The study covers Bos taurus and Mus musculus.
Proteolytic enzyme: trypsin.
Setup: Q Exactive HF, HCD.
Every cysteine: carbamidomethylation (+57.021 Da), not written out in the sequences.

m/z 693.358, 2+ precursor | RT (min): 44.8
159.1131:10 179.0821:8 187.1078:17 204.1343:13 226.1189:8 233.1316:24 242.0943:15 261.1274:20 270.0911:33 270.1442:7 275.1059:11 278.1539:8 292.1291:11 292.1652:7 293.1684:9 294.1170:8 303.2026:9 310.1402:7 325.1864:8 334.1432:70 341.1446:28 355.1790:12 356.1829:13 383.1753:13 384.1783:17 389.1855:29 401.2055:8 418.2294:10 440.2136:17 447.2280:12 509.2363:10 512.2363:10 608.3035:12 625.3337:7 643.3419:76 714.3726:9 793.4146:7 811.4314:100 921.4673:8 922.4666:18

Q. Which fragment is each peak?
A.
| m/z | ion |
|---|---|
| 159.1131 | a2 |
| 187.1078 | b2 |
| 204.1343 | y2 |
| 226.1189 | internal QP |
| 233.1316 | internal M[Oxidation]L-CO |
| 261.1274 | internal M[Oxidation]L |
| 270.1442 | b3-CH4SO |
| 303.2026 | y3 |
| 334.1432 | b3 |
| 341.1446 | internal PQD |
| 389.1855 | internal M[Oxidation]LQ |
| 401.2055 | y4-NH3 |
| 418.2294 | y4 |
| 440.2136 | internal PQDV |
| 447.2280 | b4 |
| 509.2363 | internal PAPQD |
| 608.3035 | internal PAPQDV |
| 625.3337 | y6-H2O |
| 643.3419 | y6 |
| 714.3726 | y7 |
| 793.4146 | y8-H2O |
| 811.4314 | y8 |
| 922.4666 | y9-NH3 |

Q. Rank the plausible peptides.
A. {"SVM[Oxidation]LQPAPQDVGK": 0.99}

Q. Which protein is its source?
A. S-arrestin (SAG, P08168, Bos taurus), residues 129 to 141; the same sequence is also encoded elsewhere (other genes: 1).

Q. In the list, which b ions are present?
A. b2, b3 and b4.